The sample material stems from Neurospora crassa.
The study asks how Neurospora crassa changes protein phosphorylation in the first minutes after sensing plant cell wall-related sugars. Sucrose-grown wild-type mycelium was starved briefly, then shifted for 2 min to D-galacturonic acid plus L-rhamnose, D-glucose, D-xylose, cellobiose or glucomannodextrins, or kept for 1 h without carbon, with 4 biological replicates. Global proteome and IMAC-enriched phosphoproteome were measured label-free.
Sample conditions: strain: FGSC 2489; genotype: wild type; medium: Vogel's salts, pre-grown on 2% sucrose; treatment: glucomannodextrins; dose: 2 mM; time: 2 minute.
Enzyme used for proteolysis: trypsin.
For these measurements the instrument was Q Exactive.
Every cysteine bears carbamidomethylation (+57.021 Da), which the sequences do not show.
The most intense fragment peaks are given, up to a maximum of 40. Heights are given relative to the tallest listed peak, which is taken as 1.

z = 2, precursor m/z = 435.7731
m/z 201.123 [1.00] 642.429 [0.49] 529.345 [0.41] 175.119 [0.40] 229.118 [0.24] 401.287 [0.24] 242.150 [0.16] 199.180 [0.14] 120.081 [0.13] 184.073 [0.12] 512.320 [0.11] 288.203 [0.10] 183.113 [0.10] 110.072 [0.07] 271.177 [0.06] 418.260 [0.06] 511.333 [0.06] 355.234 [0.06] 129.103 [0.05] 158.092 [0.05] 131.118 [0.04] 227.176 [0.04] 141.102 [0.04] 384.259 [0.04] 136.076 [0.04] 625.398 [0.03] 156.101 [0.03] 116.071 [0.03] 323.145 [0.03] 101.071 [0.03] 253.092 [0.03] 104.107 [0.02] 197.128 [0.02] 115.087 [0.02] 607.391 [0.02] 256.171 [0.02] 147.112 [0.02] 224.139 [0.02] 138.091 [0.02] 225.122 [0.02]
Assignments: y1 +R (175.119) | y2 +I (288.203) | y3 +L (401.287) | y4 +Q (529.345) | y5 +L (642.429) | b2 +DL (229.118) | y1-NH3 (158.092) | y2-NH3 (271.177) | y3-NH3 (384.259) | y4-H2O (511.333) | y4-NH3 (512.320) | y5-NH3 (625.398) | a2 (201.123) | internal-LL-CO (199.180) | internal-LL (227.176) | internal-LQ (242.150) | internal-LLQ (355.234) | immonium Q (101.071)
Suggested sequence: DLLQLIR (99%)
Calculated monoisotopic mass: 869.5335 Da | Precursor error: -2.1 ppm | Taxon: Neurospora crassa | Order not shown by the fragments: D1-L2